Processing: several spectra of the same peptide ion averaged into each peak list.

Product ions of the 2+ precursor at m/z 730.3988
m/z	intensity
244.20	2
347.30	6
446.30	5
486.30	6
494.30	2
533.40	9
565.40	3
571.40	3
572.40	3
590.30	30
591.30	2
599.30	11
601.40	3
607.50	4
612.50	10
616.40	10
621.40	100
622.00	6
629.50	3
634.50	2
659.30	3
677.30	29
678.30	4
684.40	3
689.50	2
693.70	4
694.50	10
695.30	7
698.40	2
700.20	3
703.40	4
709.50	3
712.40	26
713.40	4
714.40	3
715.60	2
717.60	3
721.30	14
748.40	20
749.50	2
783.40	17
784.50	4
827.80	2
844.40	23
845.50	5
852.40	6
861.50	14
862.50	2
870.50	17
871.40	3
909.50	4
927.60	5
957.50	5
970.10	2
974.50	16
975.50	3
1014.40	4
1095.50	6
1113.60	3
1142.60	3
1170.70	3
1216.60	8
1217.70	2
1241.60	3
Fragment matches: 347.30: y3, 446.30: y4, 533.40: y5, 590.30: y6, 677.30: y7, 748.40: y8, 861.50: y9, 974.50: y10, 1241.60: y13, 621.40: y13 2+, 486.30: b5, 599.30: b6, 712.40: b7, 783.40: b8, 870.50: b9, 927.60: b10, 1113.60: b12, 1170.70: b13, 659.30: y7-H2O, 844.40: y9-NH3, 957.50: y10-NH3, 612.50: y13-H2O 2+, 694.50: b7-H2O, 909.50: b10-H2O, 571.40: a6, 721.30: prec-H2O 2+, 591.30: y6 13C, 678.30: y7 13C, 713.40: b7 13C, 749.50: y8 13C, 784.50: b8 13C, 845.50: y9-NH3 13C, 862.50: y9 13C, 871.40: b9 13C, 975.50: y10 13C
Proposed peptide: FAPGILLASGSVGDR [0.99]
PTMs: none | Explained intensity: 80% | Cleavages seen: 10 of 14 | Protein: Vacuolar protein sorting/targeting protein 10 (vps10, O42930) | Residues: 433-447

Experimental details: Sample source (organism): Schizosaccharomyces pombe. Fragmentation was done with CID. Low-resolution MS/MS; allow 0.5 m/z on fragment masses.